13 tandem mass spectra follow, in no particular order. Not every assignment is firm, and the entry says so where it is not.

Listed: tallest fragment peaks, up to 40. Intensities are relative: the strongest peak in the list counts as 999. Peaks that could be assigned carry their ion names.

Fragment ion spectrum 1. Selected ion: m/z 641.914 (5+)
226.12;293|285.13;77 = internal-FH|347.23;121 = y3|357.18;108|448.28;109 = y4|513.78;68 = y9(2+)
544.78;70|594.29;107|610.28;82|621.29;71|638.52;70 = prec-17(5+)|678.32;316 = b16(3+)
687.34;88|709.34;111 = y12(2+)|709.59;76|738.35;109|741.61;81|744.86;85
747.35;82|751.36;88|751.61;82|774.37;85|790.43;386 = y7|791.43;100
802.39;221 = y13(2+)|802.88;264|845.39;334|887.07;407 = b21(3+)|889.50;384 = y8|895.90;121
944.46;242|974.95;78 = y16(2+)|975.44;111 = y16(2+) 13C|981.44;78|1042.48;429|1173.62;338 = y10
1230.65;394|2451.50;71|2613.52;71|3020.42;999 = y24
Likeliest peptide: GKWERPFEVKDTEE[+57.0215]EDFHVDQVTTVK, probability 15%; GK[+57.0215]WERPFEVKDTEEEDFHVDQVTTVK, probability 5%; GKWERPFEVKDTEEE[+57.0215]DFHVDQVTTVK, probability 5%; other, probability 75%
Localization is not certain.
Measured neutral mass: 3204.534 Da

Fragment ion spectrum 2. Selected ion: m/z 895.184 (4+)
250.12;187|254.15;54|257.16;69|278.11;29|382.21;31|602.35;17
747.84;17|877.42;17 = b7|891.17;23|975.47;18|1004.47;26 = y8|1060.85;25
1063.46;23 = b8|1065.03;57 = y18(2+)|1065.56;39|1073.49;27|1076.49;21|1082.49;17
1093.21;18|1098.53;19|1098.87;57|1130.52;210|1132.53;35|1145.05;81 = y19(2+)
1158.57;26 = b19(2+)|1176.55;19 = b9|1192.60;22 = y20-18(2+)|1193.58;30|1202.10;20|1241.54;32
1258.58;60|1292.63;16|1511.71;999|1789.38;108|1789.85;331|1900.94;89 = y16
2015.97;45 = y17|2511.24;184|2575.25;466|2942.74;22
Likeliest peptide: NLNEKDYE[+57.0215]LLC[+57.0215]LDGTRKPVEEYANC[+57.0215]HLAR, probability 15%; [+57.0215]-NLNEKDYELLC[+57.0215]LDGTRKPVEEYANC[+57.0215]HLAR, probability 5%; NLNEK[+57.0215]DYELLC[+57.0215]LDGTRKPVEEYANC[+57.0215]HLAR, probability 5%; other, probability 75%
Localization is not certain.
Measured neutral mass: 3576.707 Da

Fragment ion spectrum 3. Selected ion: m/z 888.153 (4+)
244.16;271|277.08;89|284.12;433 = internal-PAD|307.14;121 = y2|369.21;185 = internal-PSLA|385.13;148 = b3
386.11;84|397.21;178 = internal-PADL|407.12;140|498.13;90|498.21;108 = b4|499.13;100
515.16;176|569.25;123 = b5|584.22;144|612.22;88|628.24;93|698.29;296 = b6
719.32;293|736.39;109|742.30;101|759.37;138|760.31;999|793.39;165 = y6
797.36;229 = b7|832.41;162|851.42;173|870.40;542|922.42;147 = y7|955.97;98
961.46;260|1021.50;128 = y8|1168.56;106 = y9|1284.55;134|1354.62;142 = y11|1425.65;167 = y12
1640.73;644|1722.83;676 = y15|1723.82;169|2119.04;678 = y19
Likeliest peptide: SHC[+57.0215]IAEVENDEM[+15.9949]PADLPSLAADFVESK[+57.0215]DVC[+57.0215]K, probability 25%; SHC[+57.0215]IAEVENDEM[+15.9949]PADLPSLAADFVESKD[+57.0215]VC[+57.0215]K, probability 10%; other, probability 65%
Localization is not certain.
Measured neutral mass: 3548.583 Da

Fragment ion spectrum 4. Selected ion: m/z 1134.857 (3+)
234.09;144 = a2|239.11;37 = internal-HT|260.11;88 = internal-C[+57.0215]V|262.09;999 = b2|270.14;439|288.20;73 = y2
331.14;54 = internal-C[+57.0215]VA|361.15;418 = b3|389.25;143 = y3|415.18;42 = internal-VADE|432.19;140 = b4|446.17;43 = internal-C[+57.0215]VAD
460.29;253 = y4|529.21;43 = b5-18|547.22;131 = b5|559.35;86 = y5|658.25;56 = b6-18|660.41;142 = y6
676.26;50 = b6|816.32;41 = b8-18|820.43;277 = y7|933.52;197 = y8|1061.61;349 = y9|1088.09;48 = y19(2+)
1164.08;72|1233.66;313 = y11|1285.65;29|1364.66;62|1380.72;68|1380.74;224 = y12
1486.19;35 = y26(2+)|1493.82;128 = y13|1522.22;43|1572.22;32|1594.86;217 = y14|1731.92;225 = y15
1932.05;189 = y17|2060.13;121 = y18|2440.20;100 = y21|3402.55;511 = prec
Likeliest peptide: TC[+57.0215]VADESAENC[+47.9847]DKSLHTLFGDKLC[+57.0215]TVATLR, probability 85%; other, probability 15%
Theoretical neutral mass: 3401.5538 Da; Protein: Albumin (ALB, P02768); Species: Homo sapiens; Measured neutral mass: 3401.549 Da

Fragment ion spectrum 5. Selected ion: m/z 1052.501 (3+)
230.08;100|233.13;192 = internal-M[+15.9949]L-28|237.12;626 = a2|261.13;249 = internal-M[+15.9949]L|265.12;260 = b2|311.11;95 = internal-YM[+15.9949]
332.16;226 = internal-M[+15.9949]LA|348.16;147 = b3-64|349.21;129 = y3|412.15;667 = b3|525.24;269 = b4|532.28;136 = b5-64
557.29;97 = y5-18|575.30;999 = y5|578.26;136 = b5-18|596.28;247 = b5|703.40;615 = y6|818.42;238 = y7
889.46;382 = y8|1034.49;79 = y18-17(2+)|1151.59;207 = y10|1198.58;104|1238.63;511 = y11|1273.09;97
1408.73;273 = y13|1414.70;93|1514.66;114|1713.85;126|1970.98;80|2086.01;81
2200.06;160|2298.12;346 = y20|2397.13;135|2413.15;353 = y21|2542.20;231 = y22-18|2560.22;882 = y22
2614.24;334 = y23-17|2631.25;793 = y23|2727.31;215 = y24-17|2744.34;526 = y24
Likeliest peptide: TYM[+15.9949]LAFDVNDEKNW[+3.9949]GLSVYADKPETTK, probability 75%; other, probability 25%
Measured neutral mass: 3154.481 Da

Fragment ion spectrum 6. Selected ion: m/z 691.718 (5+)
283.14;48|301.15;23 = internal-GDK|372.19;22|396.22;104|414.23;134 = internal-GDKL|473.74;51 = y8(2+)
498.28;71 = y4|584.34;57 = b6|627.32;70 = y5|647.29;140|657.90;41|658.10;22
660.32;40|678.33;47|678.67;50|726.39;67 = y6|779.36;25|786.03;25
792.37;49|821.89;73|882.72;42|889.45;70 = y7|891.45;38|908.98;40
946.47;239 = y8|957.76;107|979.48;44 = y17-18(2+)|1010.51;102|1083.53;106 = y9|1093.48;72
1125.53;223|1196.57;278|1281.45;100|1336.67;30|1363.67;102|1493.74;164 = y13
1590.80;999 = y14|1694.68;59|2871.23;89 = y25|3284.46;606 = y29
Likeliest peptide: AVGDKLPEC[+57.0215]EADDGC[+57.0215]PKPPEIAHGYVEHSVR, carrying a sodium ion in place of a proton (+21.982 Da) at an undetermined site, probability 40%; other, probability 60%
Measured neutral mass: 3453.554 Da

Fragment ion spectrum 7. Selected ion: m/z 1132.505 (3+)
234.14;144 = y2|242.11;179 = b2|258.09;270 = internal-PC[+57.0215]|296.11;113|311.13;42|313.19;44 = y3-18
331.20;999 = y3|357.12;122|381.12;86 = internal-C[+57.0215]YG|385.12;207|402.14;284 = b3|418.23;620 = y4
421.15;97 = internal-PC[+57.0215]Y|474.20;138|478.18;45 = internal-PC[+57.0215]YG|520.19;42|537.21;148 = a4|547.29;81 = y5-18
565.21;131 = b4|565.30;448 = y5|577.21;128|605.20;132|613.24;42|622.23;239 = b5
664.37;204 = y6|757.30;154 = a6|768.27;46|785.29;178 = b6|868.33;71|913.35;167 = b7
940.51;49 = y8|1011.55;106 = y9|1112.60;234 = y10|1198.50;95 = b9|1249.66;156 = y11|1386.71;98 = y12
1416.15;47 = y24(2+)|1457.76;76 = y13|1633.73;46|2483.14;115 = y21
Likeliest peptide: [+57.0215]-SPC[+57.0215]YGYQWVSEEHEEAHHTAYLVFSPSK, probability 75%; other, probability 25%
Measured neutral mass: 3394.493 Da

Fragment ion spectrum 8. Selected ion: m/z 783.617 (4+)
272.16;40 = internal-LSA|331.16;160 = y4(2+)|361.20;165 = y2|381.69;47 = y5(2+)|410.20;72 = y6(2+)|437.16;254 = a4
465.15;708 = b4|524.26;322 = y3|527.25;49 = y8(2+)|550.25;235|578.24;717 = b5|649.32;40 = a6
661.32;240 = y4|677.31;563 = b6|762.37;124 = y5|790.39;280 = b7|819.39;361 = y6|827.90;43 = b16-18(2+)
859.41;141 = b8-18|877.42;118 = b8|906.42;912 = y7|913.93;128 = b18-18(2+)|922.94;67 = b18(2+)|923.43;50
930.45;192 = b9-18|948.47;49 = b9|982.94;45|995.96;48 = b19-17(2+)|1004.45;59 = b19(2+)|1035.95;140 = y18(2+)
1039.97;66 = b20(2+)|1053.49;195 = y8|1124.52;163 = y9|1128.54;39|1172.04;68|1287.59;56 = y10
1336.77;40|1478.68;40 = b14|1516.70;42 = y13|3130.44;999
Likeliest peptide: C[+39.9949]SPHLVLSALTSDNHGATYAFSGTHYWR, probability 70%; other, probability 30%
Measured neutral mass: 3130.439 Da

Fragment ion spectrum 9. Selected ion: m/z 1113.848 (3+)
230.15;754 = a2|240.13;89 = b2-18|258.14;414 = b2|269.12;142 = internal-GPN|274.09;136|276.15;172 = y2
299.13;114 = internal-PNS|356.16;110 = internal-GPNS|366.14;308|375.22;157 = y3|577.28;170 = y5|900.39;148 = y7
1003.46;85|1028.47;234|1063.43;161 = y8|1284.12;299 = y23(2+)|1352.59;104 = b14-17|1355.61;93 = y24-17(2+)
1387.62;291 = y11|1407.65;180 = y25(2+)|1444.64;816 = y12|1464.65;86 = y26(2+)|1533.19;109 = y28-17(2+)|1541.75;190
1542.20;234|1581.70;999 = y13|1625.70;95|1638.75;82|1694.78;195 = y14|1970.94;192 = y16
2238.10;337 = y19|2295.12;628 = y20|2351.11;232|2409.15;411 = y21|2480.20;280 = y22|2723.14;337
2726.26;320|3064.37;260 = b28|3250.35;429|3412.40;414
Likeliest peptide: [+57.0215]-SLGPNSC[+57.0215]SANGPGLYLIHGPNLYC[+57.0215]YSDVEK, probability 60%; other, probability 40%
Measured neutral mass: 3338.522 Da

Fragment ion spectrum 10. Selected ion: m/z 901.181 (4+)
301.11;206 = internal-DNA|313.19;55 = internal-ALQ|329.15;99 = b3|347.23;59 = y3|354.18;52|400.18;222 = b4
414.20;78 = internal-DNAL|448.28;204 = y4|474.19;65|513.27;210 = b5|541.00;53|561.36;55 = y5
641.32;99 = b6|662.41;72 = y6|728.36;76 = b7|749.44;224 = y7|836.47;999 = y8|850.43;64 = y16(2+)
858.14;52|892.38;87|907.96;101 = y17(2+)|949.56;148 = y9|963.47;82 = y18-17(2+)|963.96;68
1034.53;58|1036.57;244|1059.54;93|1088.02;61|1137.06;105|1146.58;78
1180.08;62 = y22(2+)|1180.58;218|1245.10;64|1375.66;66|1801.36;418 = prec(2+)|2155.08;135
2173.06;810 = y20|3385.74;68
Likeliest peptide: VDNALQSGNSQESVTEQDSKD[-18.0106]STYSLSSTLTLSK, probability 30%; VDNALQSGNSQESVTEQDSKDST[-18.0106]YSLSSTLTLSK, probability 20%; VDNALQSGNSQESVTEQD[-18.0106]SKDSTYSLSSTLTLSK, probability 10%; VDNALQSGNSQESVTEQDS[-18.0106]KDSTYSLSSTLTLSK, probability 5%; other, probability 35%
Localization is not certain.
Measured neutral mass: 3600.695 Da

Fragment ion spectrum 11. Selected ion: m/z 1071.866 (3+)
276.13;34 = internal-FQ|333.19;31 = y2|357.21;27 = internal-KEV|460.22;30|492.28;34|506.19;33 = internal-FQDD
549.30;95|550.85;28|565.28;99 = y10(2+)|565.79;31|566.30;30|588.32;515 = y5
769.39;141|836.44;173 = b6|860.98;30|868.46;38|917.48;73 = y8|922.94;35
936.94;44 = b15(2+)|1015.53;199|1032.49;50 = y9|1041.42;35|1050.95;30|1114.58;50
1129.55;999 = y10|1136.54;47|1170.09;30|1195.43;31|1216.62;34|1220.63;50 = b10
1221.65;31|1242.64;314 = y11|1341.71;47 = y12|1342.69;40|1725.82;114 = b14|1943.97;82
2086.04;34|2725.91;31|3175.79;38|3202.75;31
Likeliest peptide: [+57.0215]-KKEVYMPSSIFQDDFVIPDISEPGTWK, probability 15%; KK[+57.0215]EVYMPSSIFQDDFVIPDISEPGTWK, probability 5%; K[+57.0215]KEVYMPSSIFQDDFVIPDISEPGTWK, probability 5%; other, probability 75%
Localization is not certain.
Measured neutral mass: 3212.576 Da

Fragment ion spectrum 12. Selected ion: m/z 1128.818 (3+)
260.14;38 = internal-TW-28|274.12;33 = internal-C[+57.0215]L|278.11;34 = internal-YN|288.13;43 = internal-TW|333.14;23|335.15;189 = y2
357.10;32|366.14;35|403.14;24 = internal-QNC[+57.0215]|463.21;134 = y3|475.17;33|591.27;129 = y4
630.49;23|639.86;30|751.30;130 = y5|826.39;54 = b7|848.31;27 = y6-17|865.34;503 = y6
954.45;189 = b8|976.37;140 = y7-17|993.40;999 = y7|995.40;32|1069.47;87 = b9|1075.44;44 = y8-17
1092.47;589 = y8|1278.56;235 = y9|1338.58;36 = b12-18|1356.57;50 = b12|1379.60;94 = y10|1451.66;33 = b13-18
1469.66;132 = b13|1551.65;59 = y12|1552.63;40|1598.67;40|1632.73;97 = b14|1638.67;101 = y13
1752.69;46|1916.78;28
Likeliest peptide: LSSQC[+57.0215]LHQN[+0.9840]GETLYNSGDTWVQNC[+57.0215]QQC[+57.0215]R, probability 98%
Theoretical neutral mass: 3383.4354 Da; Protein: Protein kinase C-binding protein NELL2 (NELL2, Q99435); Species: Homo sapiens; Measured neutral mass: 3383.432 Da

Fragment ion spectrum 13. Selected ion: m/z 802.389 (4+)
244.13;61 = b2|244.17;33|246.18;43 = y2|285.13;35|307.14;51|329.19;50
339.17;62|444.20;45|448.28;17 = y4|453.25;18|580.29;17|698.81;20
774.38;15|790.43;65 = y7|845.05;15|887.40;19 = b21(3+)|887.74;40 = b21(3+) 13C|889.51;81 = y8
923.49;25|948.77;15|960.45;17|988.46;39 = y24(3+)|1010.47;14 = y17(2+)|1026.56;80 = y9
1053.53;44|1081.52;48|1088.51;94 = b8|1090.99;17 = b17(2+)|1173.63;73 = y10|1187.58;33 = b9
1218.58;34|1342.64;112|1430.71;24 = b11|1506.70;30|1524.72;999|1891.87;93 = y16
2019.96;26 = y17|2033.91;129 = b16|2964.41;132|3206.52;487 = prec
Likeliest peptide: GK[+58.0055]WERPFEVKDTEEEDFHVDQVTTVK, probability 35%; other, probability 65%
Measured neutral mass: 3205.527 Da

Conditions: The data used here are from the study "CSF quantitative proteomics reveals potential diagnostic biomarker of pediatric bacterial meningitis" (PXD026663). The analysed material came from Homo sapiens. CSF 50 ul, RapigestSF denaturation, DTT reduction, IAM alkylation, overnight trypsin digestion, desalting; nanoLC (EASY-nLC 1000) Q Exactive Plus, 120 min gradient, DDA HCD. Protease for the digest: trypsin. Fragment peaks have been charge-reduced to 1+ wherever their charge could be determined.